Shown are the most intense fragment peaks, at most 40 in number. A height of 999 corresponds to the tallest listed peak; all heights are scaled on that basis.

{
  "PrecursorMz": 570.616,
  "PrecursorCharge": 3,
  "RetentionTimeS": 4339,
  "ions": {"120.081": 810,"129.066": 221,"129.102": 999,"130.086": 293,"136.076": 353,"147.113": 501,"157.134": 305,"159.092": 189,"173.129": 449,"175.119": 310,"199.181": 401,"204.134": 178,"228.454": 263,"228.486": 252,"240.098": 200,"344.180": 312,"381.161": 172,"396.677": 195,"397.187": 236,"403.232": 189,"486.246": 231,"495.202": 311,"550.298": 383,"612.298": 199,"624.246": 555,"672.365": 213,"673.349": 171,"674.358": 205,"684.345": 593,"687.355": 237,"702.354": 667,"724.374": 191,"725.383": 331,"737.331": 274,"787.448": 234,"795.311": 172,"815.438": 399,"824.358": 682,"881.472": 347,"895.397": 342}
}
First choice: EFRAPTLASLENCMK, near certain, 99%
Molecular formula: C73H120N20O23S2
Calculated mass: 1708.8277 Da
Share of listed intensity explained: 54%
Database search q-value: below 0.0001
Species: Homo sapiens
Peaks accounted for: imm F at 120.081, y1-H2O+ at 129.102, y1-NH3+ at 130.086, y1+ at 147.113, y3+ at 381.161, b4-H2O+ at 486.246, y4+ at 495.202, y5+ at 624.246, a6+ at 674.358, b6-H2O+ at 684.345, b6+ at 702.354, y6+ at 737.331, a7+ at 787.448, b7+ at 815.438, y7+ at 824.358, y8+ at 895.397

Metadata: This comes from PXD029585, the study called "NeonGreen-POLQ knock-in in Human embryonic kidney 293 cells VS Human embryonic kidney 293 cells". Sample source (organism): Homo sapiens. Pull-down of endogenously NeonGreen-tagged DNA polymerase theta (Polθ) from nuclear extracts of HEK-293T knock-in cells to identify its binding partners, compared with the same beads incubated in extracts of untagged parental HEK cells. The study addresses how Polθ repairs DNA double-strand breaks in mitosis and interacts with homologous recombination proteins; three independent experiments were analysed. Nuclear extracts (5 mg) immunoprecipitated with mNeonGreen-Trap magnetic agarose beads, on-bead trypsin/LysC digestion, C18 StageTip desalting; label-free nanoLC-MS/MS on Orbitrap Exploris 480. Digested with trypsin. Mass spectrometer Orbitrap Exploris 480, fragmentation HCD.